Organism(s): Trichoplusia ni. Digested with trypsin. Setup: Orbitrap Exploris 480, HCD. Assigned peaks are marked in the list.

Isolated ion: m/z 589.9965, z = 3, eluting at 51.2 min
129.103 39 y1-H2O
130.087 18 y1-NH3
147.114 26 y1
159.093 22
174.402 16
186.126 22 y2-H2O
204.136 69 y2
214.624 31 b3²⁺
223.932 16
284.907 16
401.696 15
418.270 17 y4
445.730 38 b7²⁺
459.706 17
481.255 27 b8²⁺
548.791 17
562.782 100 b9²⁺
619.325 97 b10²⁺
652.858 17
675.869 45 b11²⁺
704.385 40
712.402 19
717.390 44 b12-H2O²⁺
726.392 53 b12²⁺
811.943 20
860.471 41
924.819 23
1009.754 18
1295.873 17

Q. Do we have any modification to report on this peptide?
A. No, there is none to report.

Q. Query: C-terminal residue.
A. It is lysine (K).

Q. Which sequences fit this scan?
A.
1. RRDFVSEAYLLTLGK: 99%

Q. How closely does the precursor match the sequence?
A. The error is -0.1 ppm relative to the theoretical m/z of 589.9966.